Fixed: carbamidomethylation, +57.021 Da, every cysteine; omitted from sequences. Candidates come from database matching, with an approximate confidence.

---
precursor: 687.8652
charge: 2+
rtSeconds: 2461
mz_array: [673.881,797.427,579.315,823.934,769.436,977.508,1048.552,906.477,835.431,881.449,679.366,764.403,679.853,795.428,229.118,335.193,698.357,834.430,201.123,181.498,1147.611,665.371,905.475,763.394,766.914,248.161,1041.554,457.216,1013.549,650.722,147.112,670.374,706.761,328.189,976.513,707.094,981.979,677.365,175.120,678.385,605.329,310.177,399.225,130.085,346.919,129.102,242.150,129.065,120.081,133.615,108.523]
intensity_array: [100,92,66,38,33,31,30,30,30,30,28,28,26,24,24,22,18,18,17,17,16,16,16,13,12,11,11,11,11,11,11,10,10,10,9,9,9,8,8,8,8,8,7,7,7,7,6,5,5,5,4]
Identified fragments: y1-H2O (129.102), y1-NH3 (130.085), y1 (147.112), a2 (201.123), b2 (229.118), b3-H2O (310.177), b3 (328.189), b4 (399.225), y7 (605.329), y9 (763.394), y10 (834.430), y11 (905.475), y12 (976.513)
Potential peptides:
#1 EVVAAAASAASSAAAK (90%)
Theoretical neutral mass: 1373.7151 Da | Mass error: +0.6 ppm | Matched intensity: 15% | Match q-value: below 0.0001 | From protein: Phospholipase/carboxylesterase (TGME49_254690, S8FDB7) | Residues: 432-447 | Neutral mass: 1373.716 Da

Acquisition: Sample source (organism): Toxoplasma gondii ME49. Recorded for this sample: strain: ME49; extract: in-gel tryptic digest. Digestion: trypsin. MS used: Orbitrap Eclipse.